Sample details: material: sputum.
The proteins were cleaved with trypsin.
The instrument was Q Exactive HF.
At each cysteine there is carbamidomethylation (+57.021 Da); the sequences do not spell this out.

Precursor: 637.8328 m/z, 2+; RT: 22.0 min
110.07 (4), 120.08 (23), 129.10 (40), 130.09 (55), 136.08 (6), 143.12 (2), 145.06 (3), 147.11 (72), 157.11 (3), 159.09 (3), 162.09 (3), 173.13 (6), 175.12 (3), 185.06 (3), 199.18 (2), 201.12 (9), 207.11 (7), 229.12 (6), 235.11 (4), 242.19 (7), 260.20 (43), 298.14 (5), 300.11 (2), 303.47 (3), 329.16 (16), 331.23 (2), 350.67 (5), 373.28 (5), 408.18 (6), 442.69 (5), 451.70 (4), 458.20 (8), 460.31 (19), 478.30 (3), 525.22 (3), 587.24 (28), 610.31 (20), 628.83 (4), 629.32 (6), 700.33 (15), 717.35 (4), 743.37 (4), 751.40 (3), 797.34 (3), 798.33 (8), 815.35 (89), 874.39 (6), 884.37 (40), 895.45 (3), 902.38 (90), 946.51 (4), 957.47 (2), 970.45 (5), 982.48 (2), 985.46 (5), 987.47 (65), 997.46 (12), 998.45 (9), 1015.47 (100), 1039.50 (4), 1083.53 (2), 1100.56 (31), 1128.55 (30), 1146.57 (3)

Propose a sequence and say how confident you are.
RGDEELDSLIK [0.99]

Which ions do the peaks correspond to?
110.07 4 ?
120.08 23 ?
129.10 40 y1-H2O
130.09 55 y1-NH3
136.08 6 ?
143.12 2 ?
145.06 3 ?
147.11 72 y1
157.11 3 ?
159.09 3 ?
162.09 3 ?
173.13 6 int SL-CO
175.12 3 ?
185.06 3 ?
199.18 2 ?
201.12 9 int SL
207.11 7 ?
229.12 6 int LD
235.11 4 ?
242.19 7 y2-H2O
260.20 43 y2
298.14 5 ?
300.11 2 ?
303.47 3 ?
329.16 16 b3
331.23 2 ?
350.67 5 b6^2
373.28 5 y3
408.18 6 b7^2
442.69 5 b8-H2O^2
451.70 4 b8^2
458.20 8 b4
460.31 19 y4
478.30 3 ?
525.22 3 ?
587.24 28 b5
610.31 20 ?
628.83 4 p-H2O^2
629.32 6 p-NH3^2
700.33 15 b6
717.35 4 ?
743.37 4 ?
751.40 3 ?
797.34 3 b7-H2O
798.33 8 b7-NH3
815.35 89 b7
874.39 6 a8
884.37 40 b8-H2O
895.45 3 ?
902.38 90 b8
946.51 4 y8
957.47 2 ?
970.45 5 ?
982.48 2 ?
985.46 5 ?
987.47 65 a9
997.46 12 b9-H2O
998.45 9 b9-NH3
1015.47 100 b9
1039.50 4 ?
1083.53 2 ?
1100.56 31 a10
1128.55 30 b10
1146.57 3 ?

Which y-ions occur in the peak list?
y1, y2, y3, y4 and y8.

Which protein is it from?
Histone H2A.Z (H2AZ1, P0C0S5), residues 92 to 102; the same sequence is also encoded elsewhere (other genes: 1).